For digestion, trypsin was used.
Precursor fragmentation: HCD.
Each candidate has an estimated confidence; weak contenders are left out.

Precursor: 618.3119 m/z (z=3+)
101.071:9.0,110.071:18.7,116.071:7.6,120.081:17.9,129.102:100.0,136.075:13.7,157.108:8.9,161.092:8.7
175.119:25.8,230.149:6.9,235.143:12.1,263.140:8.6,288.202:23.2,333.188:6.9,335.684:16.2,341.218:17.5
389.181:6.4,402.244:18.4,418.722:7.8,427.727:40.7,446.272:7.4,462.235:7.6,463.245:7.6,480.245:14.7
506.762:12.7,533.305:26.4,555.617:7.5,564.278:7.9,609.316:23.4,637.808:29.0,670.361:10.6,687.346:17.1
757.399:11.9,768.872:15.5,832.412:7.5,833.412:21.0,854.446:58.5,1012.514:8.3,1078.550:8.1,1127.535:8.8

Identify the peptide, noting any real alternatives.
STKYVFDSAPSHSISAR (0.99)

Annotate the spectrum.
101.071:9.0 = unknown,110.071:18.7 = immonium H,116.071:7.6 = unknown,120.081:17.9 = immonium F,129.102:100.0 = unknown,136.075:13.7 = immonium Y,157.108:8.9 = y1-H2O+,161.092:8.7 = a2+
175.119:25.8 = y1+,230.149:6.9 = internal-TK,235.143:12.1 = internal-YV-CO,263.140:8.6 = internal-YV,288.202:23.2 = unknown,333.188:6.9 = y3+,335.684:16.2 = y6++,341.218:17.5 = unknown
389.181:6.4 = unknown,402.244:18.4 = unknown,418.722:7.8 = y8-H2O++,427.727:40.7 = y8++,446.272:7.4 = y4+,462.235:7.6 = b4-H2O+,463.245:7.6 = y9++,480.245:14.7 = b4+
506.762:12.7 = y10++,533.305:26.4 = y5+,555.617:7.5 = y15+++,564.278:7.9 = y11++,609.316:23.4 = unknown,637.808:29.0 = y12++,670.361:10.6 = y6+,687.346:17.1 = y13++
757.399:11.9 = y7+,768.872:15.5 = y14++,832.412:7.5 = unknown,833.412:21.0 = unknown,854.446:58.5 = y8+,1012.514:8.3 = y10+,1078.550:8.1 = unknown,1127.535:8.8 = y11+